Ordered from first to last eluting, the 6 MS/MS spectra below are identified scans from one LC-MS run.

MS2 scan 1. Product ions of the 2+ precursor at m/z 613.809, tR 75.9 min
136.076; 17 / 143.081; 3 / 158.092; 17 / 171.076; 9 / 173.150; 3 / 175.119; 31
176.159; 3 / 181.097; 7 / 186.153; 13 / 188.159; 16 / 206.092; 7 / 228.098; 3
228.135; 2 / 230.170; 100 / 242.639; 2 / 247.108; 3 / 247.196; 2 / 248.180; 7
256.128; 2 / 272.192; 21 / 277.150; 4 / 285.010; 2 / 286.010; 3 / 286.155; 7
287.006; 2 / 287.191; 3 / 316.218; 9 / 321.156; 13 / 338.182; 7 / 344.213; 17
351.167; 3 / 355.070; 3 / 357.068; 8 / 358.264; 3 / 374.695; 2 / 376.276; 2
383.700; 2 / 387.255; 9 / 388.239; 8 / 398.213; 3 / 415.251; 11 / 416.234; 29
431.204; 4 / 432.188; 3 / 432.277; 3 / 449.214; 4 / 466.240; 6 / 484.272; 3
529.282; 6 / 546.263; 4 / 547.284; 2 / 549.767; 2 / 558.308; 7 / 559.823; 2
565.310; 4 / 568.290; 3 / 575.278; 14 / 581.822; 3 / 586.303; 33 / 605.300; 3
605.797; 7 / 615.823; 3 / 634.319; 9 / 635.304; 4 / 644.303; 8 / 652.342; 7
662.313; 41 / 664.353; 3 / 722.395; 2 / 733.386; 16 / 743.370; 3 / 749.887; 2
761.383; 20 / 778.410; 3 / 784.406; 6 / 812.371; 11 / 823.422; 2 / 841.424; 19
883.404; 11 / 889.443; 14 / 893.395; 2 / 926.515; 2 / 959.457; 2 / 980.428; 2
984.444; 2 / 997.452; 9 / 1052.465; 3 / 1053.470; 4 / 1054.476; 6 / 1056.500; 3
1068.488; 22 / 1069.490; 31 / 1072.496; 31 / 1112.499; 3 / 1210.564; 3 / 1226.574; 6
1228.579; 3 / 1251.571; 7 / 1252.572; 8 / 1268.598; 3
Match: (+229.16)-NAC(+57.02)SVQYR
Posterior probability: 0.99
Modified residues: a TMT 6/10/11-plex tag on the N-terminus and carbamidomethylation on C3
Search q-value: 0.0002
From protein: Dedicator of cytokinesis protein 4 (DOCK4, Q8N1I0)
Taxon: Homo sapiens
Assignments: immonium Y 136.08, y1-NH3 158.09, y1 175.12, whole tag 230.17, a1 316.22, y2-NH3 321.16, y2 338.18, b1 344.21, a2 387.26, b2 415.25, y3-NH3 449.21, y3 466.24, a3 547.28, y4 565.31, b3 575.28, precursor-NH3++ 605.30, a4 634.32, b4-H2O 644.30, y5 652.34, b4 662.31, a5 733.39, b5-H2O 743.37, b5 761.38, y6 812.37, y7 883.40, b6 889.44

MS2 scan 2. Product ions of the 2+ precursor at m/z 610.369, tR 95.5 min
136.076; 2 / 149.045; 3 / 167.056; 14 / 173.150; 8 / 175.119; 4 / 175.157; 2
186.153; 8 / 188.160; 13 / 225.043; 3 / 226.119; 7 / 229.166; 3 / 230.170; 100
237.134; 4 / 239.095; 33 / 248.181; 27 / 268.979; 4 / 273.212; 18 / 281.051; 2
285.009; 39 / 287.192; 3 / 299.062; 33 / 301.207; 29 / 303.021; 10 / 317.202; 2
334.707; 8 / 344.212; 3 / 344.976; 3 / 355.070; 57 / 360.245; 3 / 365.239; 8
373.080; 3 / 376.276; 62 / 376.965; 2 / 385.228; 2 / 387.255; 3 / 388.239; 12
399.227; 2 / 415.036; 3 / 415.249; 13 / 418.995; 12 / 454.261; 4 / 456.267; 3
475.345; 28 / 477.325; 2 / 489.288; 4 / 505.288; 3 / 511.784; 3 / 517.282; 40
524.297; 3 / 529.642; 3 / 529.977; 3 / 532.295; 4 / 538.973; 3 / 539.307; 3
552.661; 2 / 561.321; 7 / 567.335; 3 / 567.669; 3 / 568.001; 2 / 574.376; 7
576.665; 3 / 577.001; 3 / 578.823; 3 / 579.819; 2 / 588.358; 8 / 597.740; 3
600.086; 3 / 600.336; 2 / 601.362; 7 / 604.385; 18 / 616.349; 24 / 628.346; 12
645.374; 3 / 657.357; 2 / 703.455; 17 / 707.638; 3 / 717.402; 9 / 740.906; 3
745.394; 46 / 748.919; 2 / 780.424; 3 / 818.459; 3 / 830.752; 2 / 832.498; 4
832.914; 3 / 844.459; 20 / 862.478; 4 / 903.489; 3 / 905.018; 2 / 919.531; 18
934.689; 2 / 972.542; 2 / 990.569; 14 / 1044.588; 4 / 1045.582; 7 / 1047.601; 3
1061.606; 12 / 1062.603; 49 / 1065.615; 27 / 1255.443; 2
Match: (+229.16)-ASEVEVK(+229.16)
Posterior probability: 0.99
Modified residues: a TMT 6/10/11-plex tag on the N-terminus and a TMT 6/10/11-plex tag on K7
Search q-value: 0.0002
From protein: Leucine-rich repeat flightless-interacting protein 1 (LRRFIP1, Q32MZ4)
Taxon: Homo sapiens
Assignments: whole tag 230.17, a1 273.21, b1 301.21, a2 360.25, y1 376.28, b2 388.24, y2 475.35, a3 489.29, b3 517.28, a4 588.36, precursor-H2O++ 601.36, y3 604.39, b4 616.35, y4 703.46, a5 717.40, b5 745.39, y5 832.50, b6 844.46, y6 919.53

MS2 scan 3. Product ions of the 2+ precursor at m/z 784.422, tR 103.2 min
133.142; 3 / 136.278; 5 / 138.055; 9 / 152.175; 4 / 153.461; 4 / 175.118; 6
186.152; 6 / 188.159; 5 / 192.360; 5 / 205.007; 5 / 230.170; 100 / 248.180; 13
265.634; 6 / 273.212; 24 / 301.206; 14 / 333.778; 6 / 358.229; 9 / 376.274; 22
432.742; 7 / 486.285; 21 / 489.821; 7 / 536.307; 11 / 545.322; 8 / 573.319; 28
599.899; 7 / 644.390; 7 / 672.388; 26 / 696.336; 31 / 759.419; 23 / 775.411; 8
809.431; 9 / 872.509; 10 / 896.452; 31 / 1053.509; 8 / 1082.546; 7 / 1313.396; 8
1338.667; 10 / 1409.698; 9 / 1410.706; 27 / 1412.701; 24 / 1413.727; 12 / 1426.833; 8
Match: (+229.16)-AGQSVSLC(+57.02)C(+57.02)K(+229.16)
Posterior probability: 0.99
Modified residues: a TMT 6/10/11-plex tag on the N-terminus, carbamidomethylation on C8, carbamidomethylation on C9 and a TMT 6/10/11-plex tag on K10
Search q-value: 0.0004
From protein: Cartilage intermediate layer protein 1 (CILP, O75339)
Taxon: Homo sapiens
Assignments: whole tag 230.17, a1 273.21, b1 301.21, b2 358.23, y1 376.27, b3 486.29, y2 536.31, a4 545.32, b4 573.32, a5 644.39, b5 672.39, y3 696.34, b6 759.42, precursor-H2O++ 775.41, b7 872.51, y5 896.45, y7 1082.55

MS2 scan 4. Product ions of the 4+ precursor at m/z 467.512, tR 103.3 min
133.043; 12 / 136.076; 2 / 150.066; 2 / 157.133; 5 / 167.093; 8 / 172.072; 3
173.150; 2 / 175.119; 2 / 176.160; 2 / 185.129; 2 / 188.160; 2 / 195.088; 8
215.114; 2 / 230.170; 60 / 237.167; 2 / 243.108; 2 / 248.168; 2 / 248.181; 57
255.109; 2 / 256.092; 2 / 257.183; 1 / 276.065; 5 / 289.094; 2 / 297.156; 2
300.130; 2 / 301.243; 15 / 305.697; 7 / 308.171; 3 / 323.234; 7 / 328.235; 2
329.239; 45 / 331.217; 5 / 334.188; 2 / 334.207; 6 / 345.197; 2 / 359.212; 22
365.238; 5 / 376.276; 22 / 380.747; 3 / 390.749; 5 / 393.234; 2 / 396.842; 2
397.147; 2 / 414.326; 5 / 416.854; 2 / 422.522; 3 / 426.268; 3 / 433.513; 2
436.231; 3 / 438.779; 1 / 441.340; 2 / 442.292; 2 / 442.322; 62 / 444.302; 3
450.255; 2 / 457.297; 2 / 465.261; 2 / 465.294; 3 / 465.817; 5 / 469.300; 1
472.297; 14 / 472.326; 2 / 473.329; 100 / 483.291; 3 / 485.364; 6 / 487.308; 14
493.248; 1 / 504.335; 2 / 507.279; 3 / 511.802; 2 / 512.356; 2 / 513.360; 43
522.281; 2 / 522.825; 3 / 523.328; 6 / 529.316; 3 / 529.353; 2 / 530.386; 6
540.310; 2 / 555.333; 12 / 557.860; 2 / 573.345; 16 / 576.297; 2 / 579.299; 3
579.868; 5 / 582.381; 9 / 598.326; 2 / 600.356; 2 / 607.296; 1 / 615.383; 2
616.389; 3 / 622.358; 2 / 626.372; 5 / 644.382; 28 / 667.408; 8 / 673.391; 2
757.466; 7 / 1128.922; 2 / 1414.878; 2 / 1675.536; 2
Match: (+229.16)-VIAC(+57.02)DGGGGALGHPK(+229.16)
Posterior probability: 0.99
Modified residues: a TMT 6/10/11-plex tag on the N-terminus, carbamidomethylation on C4 and a TMT 6/10/11-plex tag on K15
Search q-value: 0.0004
From protein: NADH dehydrogenase [ubiquinone] iron-sulfur protein 6, mitochondrial (NDUFS6, O75380)
Taxon: Homo sapiens
Assignments: immonium C(cam) 133.04, IA-CO internal 157.13, GH-CO internal 167.09, GGG internal 172.07, IA internal 185.13, GH internal 195.09, whole tag 230.17, y2++ 237.17, GGGA internal 243.11, C(+57.02)D internal 276.07, a1 301.24, y3++ 305.70, LGH internal 308.17, b1 329.24, y4++ 334.21, y1 376.28, y5++ 390.75, a2 414.33, y6++ 426.27, b2 442.32, y2 473.33, y8++ 483.29, a3 485.36, y9++ 511.80, b3 513.36, y10++ 540.31, y4 667.41, b4 673.39

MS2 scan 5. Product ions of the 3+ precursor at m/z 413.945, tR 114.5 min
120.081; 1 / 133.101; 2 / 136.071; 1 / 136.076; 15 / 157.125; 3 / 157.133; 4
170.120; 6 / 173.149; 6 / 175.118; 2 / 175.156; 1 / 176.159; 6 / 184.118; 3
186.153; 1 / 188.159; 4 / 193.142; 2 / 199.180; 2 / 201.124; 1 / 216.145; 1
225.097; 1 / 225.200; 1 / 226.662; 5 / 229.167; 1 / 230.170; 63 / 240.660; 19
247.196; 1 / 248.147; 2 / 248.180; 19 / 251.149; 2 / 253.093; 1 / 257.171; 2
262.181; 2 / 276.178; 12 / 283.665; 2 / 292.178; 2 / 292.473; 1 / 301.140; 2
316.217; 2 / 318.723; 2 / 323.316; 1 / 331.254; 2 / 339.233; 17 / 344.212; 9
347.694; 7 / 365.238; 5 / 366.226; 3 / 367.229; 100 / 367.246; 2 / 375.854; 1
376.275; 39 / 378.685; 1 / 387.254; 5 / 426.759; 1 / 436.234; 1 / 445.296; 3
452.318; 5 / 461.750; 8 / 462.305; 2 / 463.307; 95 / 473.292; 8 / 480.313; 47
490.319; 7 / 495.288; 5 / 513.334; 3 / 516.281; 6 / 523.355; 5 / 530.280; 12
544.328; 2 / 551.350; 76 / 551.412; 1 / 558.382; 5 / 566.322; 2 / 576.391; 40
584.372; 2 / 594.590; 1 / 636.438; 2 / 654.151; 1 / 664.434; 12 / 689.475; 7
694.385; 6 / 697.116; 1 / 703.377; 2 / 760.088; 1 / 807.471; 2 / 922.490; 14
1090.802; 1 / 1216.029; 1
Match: (+229.16)-HLAILSK(+229.16)
Posterior probability: 0.95
Modified residues: a TMT 6/10/11-plex tag on the N-terminus and a TMT 6/10/11-plex tag on K7
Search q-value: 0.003
From protein: Thioredoxin domain-containing protein 9 (TXNDC9, O14530)
Taxon: Homo sapiens
Assignments: b1++ 184.12, LS internal 201.12, whole tag 230.17, b2++ 240.66, b3++ 276.18, a1 339.23, b1 367.23, y1 376.28, y2-H2O 445.30, a2 452.32, b2-H2O 462.31, y2 463.31, b2 480.31, a3 523.36, b3 551.35, y3-H2O 558.38, y3 576.39, a4 636.44, b4 664.43, y4 689.48
Probable co-eluting peptide: (+229.16)-HQAQIDHYLGLANK(+229.16) (5+), giving y2 490.32, b2 495.29, b3 566.32, b4 694.39, b5 807.47, b6 922.49

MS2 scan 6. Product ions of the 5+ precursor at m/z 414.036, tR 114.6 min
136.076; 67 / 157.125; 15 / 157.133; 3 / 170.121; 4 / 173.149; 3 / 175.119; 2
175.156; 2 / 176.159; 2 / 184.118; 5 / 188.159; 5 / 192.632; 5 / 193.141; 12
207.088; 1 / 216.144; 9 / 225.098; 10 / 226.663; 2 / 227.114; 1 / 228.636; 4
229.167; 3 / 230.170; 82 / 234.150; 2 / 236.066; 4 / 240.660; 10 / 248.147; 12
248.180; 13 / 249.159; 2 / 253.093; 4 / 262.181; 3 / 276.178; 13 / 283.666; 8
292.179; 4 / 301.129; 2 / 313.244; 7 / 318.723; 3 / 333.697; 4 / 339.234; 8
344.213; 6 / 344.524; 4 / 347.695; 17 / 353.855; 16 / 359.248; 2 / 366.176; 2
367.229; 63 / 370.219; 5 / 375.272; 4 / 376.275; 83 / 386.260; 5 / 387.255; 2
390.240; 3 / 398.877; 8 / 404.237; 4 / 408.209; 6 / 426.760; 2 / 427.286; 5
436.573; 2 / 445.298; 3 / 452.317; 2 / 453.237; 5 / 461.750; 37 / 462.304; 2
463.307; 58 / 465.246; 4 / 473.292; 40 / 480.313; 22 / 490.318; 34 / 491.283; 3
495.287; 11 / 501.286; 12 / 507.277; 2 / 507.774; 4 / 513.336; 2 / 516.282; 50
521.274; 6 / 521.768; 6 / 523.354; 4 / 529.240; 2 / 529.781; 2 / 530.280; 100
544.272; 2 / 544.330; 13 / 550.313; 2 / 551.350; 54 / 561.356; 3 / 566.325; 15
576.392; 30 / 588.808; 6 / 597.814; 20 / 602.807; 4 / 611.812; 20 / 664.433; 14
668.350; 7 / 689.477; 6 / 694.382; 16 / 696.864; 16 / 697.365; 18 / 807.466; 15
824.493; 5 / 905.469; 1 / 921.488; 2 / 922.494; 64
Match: (+229.16)-HQAQIDHYLGLANK(+229.16)
Posterior probability: 0.99
Modified residues: a TMT 6/10/11-plex tag on the N-terminus and a TMT 6/10/11-plex tag on K14
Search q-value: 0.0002
From protein: Reticulon-4 (RTN4, Q9NQC3)
Taxon: Homo sapiens
Assignments: immonium Y 136.08, b1++ 184.12, DH-CO internal 225.10, whole tag 230.17, b2++ 248.15, DH internal 253.09, b3++ 283.67, HY internal 301.13, a1 339.23, b4++ 347.70, b7+++ 353.86, y1-NH3 359.25, IDH internal 366.18, b1 367.23, y1 376.28, b5++ 404.24, b8+++ 408.21, b6-NH3++ 453.24, b6++ 461.75, y2-NH3 473.29, y2 490.32, b2 495.29, b7-H2O++ 521.27, b7-NH3++ 521.77, IDHY internal 529.24, b7++ 530.28, y3-NH3 544.33, y3 561.36, b3 566.33, b8-H2O++ 602.81, b8++ 611.81, b9++ 668.35, b4 694.38, b10++ 696.86, b10++ isotope 697.37, b5 807.47, b6-NH3 905.47, b6 922.49

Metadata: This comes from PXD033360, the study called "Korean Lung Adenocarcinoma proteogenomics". The sample material stems from Homo sapiens. Experimental condition: material: lung tissue; clinical group: never-smoker lung adenocarcinoma without EGFR or ALK alteration; extract: tryptic peptides, high-pH reversed-phase fraction, global proteome; fraction: 3. Protein cleavage by trypsin. How were the spectra acquired? On Q Exactive, using HCD.